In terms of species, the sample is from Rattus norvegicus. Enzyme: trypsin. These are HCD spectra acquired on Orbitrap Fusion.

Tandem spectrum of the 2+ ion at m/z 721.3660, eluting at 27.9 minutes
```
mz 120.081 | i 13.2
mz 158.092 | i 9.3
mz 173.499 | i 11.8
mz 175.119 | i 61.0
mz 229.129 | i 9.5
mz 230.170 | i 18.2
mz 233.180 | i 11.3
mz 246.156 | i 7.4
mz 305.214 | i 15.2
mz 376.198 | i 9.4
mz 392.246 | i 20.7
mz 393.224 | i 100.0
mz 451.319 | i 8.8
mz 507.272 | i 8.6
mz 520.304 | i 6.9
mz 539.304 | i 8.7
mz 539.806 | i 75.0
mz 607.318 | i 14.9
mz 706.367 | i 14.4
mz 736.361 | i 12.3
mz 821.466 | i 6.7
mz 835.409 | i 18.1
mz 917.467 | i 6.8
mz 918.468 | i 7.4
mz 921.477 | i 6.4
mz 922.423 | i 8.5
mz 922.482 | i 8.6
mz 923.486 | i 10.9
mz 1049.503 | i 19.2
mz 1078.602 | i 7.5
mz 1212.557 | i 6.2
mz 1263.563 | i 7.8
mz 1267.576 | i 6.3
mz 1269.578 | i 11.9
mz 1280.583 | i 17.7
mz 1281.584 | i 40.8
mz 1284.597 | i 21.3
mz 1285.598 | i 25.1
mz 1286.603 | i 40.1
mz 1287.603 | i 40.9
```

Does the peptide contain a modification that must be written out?
Reportable modification: yes; a TMTpro tag on the N-terminus.

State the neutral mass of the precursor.
It is 1440.717 Da, since (m/z − 1.00728) × 2 gives that value.

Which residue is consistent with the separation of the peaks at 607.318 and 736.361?
They sit 129.043 apart, and that matches glutamate (E) (residue mass 129.043).

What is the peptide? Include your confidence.
[+304.2071]-SQGEEVDFAR - confident

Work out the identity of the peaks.
ion	m/z
imm F	120.08
y1-NH3+	158.09
y1+	175.12
y2-NH3+	229.13
y2+	246.16
tag ion	305.21
y3-NH3+	376.20
b1+	392.25
y3+	393.22
b2+	520.30
y5+	607.32
b4+	706.37
y6+	736.36
b5+	835.41
y8+	922.42
b7+	1049.50